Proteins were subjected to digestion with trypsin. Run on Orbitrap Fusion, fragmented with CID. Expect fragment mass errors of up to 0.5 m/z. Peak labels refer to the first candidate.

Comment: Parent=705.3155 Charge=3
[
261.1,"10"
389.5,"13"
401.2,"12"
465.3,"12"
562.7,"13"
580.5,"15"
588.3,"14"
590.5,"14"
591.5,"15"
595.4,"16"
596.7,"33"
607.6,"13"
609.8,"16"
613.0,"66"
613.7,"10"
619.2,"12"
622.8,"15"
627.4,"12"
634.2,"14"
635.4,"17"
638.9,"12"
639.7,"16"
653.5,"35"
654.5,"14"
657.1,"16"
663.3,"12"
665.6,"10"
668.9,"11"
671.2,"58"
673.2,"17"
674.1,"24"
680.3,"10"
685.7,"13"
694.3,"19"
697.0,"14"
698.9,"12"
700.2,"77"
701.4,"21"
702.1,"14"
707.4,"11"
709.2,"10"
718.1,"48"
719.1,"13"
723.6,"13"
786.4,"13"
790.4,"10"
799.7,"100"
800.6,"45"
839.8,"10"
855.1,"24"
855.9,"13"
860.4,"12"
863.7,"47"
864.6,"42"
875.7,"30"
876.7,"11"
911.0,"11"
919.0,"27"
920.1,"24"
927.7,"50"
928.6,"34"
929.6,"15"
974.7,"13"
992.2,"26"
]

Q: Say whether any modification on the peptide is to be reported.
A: Nope.

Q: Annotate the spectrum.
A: y3 +PER = 401.2; y11(2+) = 609.8; y12(2+) +S = 653.5; y13(2+) +E = 718.1; y14(2+) +Y = 799.7; y15(2+) +Q = 863.7; y16(2+) +Q = 927.7; y17(2+) +E = 992.2; b2 +ME = 261.1; b5 +QQY = 680.3; b5-NH3 or b12-H2O(2+) = 663.3

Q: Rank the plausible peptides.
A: MEQQYESSSDGTEKLPER
Probability correct: 99%

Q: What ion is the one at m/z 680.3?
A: m/z: 680.3 | Ion: b5 | Description: the first 5 residues (MEQQY), charge 1+

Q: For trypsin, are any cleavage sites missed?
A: 1 altogether: after K14.

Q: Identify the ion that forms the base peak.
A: m/z 799.7 = y14(2+); the last 14 residues (YESSSDGTEKLPER), charge 2+.

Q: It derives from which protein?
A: Transcriptional regulator ATRX (ATRX, P46100), residues 1005 to 1022.